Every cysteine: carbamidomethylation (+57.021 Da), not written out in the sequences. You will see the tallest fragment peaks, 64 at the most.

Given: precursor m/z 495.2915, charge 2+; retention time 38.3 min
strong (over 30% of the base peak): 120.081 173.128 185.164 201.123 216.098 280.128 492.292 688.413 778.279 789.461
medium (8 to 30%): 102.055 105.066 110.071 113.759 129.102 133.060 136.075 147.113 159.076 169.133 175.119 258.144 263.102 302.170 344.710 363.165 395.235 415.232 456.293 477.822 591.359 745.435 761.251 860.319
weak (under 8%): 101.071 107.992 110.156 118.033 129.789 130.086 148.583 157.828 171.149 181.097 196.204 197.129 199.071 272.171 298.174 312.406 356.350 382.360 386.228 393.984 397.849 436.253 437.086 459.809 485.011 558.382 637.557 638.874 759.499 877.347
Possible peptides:
- TVTPVFAVR	98%
Modified residues: none
Elemental formula: C46H76N12O12
Matched intensity: 46%
Backbone bonds with an ion: 5 of 8
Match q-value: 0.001
Source protein: Probable conserved integral membrane protein (Rv2120c, O33255)
Residues: 76-84
Residues the ladder does not order: T1-V2, F6-V8
Annotation:
mz,ion
120.081,Imm-F
169.133,internal-PV-CO
173.128,a2
175.119,y1
197.129,internal-PV
201.123,b2
298.174,internal-VTP
302.170,b3
344.710,y6 2+
386.228,y7-H2O 2+
395.235,y7 2+
415.232,internal-PVFA
436.253,y8-NH3 2+
492.292,y4
591.359,y5
688.413,y6
789.461,y7

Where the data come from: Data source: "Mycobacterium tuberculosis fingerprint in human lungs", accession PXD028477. Organisms in this study: Homo sapiens and Mycobacterium tuberculosis H37Rv. Proof-of-concept study testing whether pulmonary tuberculosis can be diagnosed from exhaled breath condensate (EBC) by detecting Mycobacterium tuberculosis lipids, lipoarabinomannan and proteins. Label-free proteomics compared individual EBCs from smear-positive adult TB patients and culture- or smear-positive children with healthy adults, healthy children and adults with bacterial pneumonia, and followed some children during anti-TB treatment. Sample conditions: material: exhaled breath condensate; extract: total protein, trypsin digest. Digested with trypsin. For these measurements the instrument was Q Exactive HF-X.